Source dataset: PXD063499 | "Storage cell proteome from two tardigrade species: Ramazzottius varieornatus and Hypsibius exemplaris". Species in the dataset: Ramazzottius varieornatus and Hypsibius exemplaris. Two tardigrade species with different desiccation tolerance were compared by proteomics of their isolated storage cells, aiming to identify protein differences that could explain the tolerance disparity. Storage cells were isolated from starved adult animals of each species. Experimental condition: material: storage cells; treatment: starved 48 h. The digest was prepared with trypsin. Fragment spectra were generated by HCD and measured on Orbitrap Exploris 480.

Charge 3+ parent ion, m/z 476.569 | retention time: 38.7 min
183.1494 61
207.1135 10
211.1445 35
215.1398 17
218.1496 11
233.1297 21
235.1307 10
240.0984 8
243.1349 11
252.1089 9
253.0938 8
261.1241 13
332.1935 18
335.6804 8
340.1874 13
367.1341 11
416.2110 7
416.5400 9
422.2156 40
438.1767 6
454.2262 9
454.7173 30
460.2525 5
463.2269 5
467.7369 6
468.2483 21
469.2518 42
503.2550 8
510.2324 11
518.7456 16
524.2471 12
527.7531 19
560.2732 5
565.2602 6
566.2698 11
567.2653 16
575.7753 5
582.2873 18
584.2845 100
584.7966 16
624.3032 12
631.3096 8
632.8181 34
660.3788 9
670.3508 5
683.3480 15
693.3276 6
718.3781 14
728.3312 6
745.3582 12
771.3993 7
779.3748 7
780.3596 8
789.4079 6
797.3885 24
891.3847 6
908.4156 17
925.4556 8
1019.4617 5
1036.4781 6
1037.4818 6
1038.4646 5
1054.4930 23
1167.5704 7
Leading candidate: YPLEQNVDHNAK
Est. probability: 0.99
Chemical formula: C62H94N18O21 | Calculated mass: 1426.6841 Da | Intensity explained: 81% | Bond coverage: 10 of 11 | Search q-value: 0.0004 | From protein: (S)-3-amino-2-methylpropionate transaminase (BV898_17675, A0A9X6RMN6) | Position in protein: 254-265
Fragment ions:
183.1494 61 int. PL-CO
207.1135 10 ?
211.1445 35 int. PL
215.1398 17 int. LE-CO
218.1496 11 y2
233.1297 21 a2
235.1307 10 y4++
240.0984 8 ?
243.1349 11 int. LE
252.1089 9 int. HN
253.0938 8 int. DH
261.1241 13 b2
332.1935 18 y3
335.6804 8 ?
340.1874 13 int. PLE
367.1341 11 int. DHN
416.2110 7 ?
416.5400 9 ?
422.2156 40 y11+++
438.1767 6 int. DHNA
454.2262 9 y8-H2O++
454.7173 30 y8-NH3++
460.2525 5 ?
463.2269 5 y8++
467.7369 6 ?
468.2483 21 int. PLEQ
469.2518 42 y4
503.2550 8 b4
510.2324 11 ?
518.7456 16 y9-H2O++
524.2471 12 ?
527.7531 19 y9++
560.2732 5 ?
565.2602 6 ?
566.2698 11 y5-H2O
567.2653 16 ?
575.7753 5 y10-NH3++
582.2873 18 int. PLEQN
584.2845 100 y5
584.7966 16 ?
624.3032 12 y11-NH3++
631.3096 8 b5
632.8181 34 y11++
660.3788 9 ?
670.3508 5 ?
683.3480 15 y6
693.3276 6 ?
718.3781 14 ?
728.3312 6 b6-NH3
745.3582 12 b6
771.3993 7 ?
779.3748 7 y7-H2O
780.3596 8 y7-NH3
789.4079 6 ?
797.3885 24 y7
891.3847 6 ?
908.4156 17 y8-NH3
925.4556 8 y8
1019.4617 5 ?
1036.4781 6 y9-H2O
1037.4818 6 y9-NH3
1038.4646 5 ?
1054.4930 23 y9
1167.5704 7 y10